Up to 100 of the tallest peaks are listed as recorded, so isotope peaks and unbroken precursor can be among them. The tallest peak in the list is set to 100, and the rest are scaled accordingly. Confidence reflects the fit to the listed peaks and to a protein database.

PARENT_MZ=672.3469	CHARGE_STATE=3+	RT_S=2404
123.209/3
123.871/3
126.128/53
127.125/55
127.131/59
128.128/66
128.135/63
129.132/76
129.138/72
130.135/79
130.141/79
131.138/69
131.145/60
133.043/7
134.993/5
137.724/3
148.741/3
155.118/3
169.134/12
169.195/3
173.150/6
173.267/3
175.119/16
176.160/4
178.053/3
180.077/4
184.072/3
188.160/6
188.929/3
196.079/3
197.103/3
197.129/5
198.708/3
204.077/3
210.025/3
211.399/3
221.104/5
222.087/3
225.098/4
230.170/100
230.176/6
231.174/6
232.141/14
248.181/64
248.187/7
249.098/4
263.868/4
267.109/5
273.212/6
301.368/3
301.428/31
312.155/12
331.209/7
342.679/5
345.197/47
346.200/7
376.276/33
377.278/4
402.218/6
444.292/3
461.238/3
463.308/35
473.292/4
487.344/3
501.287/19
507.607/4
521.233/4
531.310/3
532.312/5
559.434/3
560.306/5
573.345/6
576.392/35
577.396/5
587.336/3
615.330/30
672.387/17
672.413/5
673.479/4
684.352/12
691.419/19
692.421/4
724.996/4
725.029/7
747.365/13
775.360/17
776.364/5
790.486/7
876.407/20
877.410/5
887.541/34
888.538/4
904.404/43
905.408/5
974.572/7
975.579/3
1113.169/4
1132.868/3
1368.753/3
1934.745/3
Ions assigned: 230.170 intact tag; 130.135 reporter; 130.141 reporter; 129.132 reporter; 129.138 reporter; 131.138 reporter; 128.128 reporter; 128.135 reporter; 131.145 reporter; 127.131 reporter; 127.125 reporter; 126.128 reporter; 345.197 b1; 904.404 b6; 576.392 y3; 463.308 y2; 887.541 y6; 376.276 y1; 615.330 b4; 876.407 a6; 691.419 y4; 501.287 b3; 775.360 b5; 747.365 a5; 312.155 int(PVD); 169.134 int(PV-CO); 790.486 y5; 133.043 Imm-C(cam); 974.572 y7; 346.200 b1 13C; 231.174 intact tag 13C; 402.218 b2; 905.408 b6 13C; 267.109 int(EH); 577.396 y3 13C; 877.410 a6 13C; 197.129 int(PV); 776.364 b5 13C; 473.292 a3; 225.098 int(HS); 249.098 int(EH-H2O); 888.538 y6 13C; 521.233 b7++; 377.278 y1 13C; 692.421 y4 13C; 975.579 y7 13C; 197.103 int(HS-CO); 587.336 a4
Suggested sequence: (tmt)-N(deam)GVNC(cam)EHSPVDLSK(tmt) (confident)
Molecular formula: C79[13C]8H141N21[15N]2O29S
Monoisotopic mass: 2014.0195 Da
Error: -0.3 ppm
Share of listed intensity explained: 79%
Cleavages seen: 13 of 13
From protein: Electroneutral sodium bicarbonate exchanger 1 (Slc4a8, Q8JZR6)
Location: 270-283
Species: Mus musculus

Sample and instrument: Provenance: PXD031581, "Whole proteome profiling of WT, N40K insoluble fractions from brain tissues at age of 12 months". Material from Mus musculus was analysed. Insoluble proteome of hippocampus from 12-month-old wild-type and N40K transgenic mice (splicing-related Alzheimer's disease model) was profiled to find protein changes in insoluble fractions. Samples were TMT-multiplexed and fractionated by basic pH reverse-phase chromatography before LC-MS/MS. Peptides were generated by digestion with trypsin. The mass spectrometer used was Q Exactive HF, with HCD as the fragmentation method.